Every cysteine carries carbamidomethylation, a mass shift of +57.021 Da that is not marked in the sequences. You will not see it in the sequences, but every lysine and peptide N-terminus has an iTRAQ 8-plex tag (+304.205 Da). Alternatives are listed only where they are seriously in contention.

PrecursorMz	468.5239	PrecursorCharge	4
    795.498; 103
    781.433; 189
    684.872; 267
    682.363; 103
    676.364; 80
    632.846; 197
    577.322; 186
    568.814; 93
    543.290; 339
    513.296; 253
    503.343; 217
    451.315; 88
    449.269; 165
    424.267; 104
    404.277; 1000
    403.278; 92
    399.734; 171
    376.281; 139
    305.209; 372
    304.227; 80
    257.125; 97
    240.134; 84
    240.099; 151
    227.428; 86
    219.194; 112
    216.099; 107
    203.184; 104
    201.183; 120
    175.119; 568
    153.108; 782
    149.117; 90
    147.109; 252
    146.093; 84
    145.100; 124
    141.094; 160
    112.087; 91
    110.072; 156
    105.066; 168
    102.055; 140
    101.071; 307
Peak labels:
- 175.12: y1 +R
- 543.29: y5
- 399.73: y7^2+ +VR
- 449.27: y8^2+ +V
- 513.30: y9^2+ +Q
- 577.32: y10^2+ +Q
- 684.87: y12^2+ +SQ
- 404.28: b1 +V
- 503.34: b2 +V
- 682.36: y6-NH3
- 781.43: y7-NH3
- 568.81: y10-NH3^2+
- 632.85: y11-NH3^2+
- 676.36: y12-NH3^2+
- 376.28: a1
- 216.10: internal-SQ
- 240.13: internal-PAA
- 257.13: internal-QQ
- 424.27: internal-VRPA
- 101.07: imm Q
- 102.06: imm E
- 112.09: imm R-NH3
Peptide: VVSQQQVVRPAAER, 0.99
Modified residues: only the fixed ones; Calculated mass: 1870.0691 Da; Precursor mass error: -1.4 ppm; Explained intensity: 61%; Backbone bonds with an ion: 8 of 13; Protein's organism: Capra hircus; Precursor neutral mass: 1870.066 Da; Residues whose order the peaks leave open: S3-Q4, V8-R9, P10-E13

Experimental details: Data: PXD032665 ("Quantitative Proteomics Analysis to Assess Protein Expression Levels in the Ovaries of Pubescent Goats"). In terms of species, the sample is from Capra hircus. Sample conditions: strain: Anhui white goat; material: ovary; itraq mix: prepubertal and pubertal ovaries. Proteins were cut into peptides with trypsin. Acquisition was done on Q Exactive HF.